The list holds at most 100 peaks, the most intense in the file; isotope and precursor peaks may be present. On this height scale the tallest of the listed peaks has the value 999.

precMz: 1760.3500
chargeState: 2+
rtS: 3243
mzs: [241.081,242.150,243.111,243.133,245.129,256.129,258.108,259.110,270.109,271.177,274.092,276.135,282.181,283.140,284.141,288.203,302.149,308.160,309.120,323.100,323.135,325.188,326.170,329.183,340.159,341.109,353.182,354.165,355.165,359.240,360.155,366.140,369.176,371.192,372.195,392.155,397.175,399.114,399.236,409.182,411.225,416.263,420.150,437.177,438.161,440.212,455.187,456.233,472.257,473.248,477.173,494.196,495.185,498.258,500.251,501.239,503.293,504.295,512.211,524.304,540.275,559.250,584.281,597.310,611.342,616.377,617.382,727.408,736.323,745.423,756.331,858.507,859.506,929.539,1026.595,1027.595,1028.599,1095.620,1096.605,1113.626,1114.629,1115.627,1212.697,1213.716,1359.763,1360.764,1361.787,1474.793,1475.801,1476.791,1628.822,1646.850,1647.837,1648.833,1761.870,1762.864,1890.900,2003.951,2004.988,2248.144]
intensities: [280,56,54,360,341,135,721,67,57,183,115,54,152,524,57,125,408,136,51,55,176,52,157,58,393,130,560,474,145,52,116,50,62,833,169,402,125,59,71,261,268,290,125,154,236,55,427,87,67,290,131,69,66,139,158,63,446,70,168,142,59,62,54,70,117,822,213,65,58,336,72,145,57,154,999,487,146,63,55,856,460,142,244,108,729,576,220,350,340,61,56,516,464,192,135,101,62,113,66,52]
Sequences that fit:
1. QELFPFGPGQGDLELEDGDDFVSPALELSGALR selected as M+1 | fairly high
2. QELFPFGPGQ(deam)GDLELEDGDDFVSPALELSGALR | very low
Molecular formula: C157H236N38O54
Monoisotopic mass: 3517.6889 Da
Matched intensity: 75%
Bonds covered: 17 of 32
Taxon: Homo sapiens
Measured neutral mass: 3518.685 Da (M+1 peak)
Assigned peaks for the first candidate: 1026.595 y10, 1113.626 y11, 371.192 b3, 616.377 y6, 1359.763 y13, 258.108 b2, 1360.764 y13 iso1, 353.182 b3-H2O, 283.140 int PGQ, 1646.850 y16, 1027.595 y10 iso1, 354.165 b3-NH3, 1114.629 y11 iso1, 503.293 y5, 455.187 int PGQGD, 302.149 int PFG, 340.159 int GPGQ, 243.133 int EL, 1474.793 y14, 245.129 int FP, 1475.801 y14 iso1, 745.423 y7, 416.263 y4, 241.081 b2-NH3, 411.225 int PALE, 1212.697 y12, 617.382 y6 iso1, 271.177 y2-NH3, 372.195 b3 iso1, 500.251 b4-H2O, 929.539 y9, 282.181 int PAL, 1028.599 y10 iso2, 355.165 b3-NH3 iso1, 858.507 y8, 524.304 int PALEL, 1115.627 y11 iso2, 256.129 int SPA, 288.203 y2, 611.342 int PALELS, 399.236 y4-NH3, 597.310 b5-H2O, 504.295 y5 iso1, 259.110 b2 iso1, 727.408 y7-H2O, 1095.620 y11-H2O, 501.239 b4-NH3, 1890.900 y18, 329.183 int LSGA, 859.506 y8 iso1, 284.141 int PGQ iso1, 242.150 int GAL, 1096.605 y11-NH3, 584.281 int PFGPGQ, 243.111 int GQG, 359.240 y3

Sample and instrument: The specimen is from Homo sapiens. The sample: material: urinary exosomes. The digesting enzyme was trypsin. Precursors were fragmented using HCD.